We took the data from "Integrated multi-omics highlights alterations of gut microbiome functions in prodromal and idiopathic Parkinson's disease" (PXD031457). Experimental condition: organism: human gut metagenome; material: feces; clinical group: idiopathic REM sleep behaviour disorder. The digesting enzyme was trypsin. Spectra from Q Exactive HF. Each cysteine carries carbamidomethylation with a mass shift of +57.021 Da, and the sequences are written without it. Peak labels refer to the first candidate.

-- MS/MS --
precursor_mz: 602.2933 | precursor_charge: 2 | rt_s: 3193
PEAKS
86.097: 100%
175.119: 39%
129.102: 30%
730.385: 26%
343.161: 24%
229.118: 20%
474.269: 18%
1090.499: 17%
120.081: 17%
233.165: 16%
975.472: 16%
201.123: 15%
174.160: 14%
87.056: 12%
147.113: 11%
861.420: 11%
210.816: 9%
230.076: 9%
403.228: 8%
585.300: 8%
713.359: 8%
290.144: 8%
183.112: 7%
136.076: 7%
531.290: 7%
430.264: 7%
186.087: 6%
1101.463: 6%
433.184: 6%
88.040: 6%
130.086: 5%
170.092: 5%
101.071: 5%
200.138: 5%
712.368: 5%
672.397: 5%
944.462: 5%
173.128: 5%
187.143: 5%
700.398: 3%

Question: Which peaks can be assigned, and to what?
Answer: [(175.119, "y1"), (290.144, "y2"), (403.228, "y3"), (474.269, "y4"), (730.385, "y6"), (861.420, "y7"), (975.472, "y8"), (1090.499, "y9"), (229.118, "b2"), (343.161, "b3"), (585.300, "y5-NH3"), (712.368, "y6-H2O"), (713.359, "y6-NH3"), (201.123, "a2"), (230.076, "internal-DN"), (86.097, "immonium L/I"), (87.056, "immonium N"), (88.040, "immonium D"), (101.071, "immonium Q")]

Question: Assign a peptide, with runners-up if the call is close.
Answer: IDNMQQALDR
Match probability: 0.99
Not ruled out: none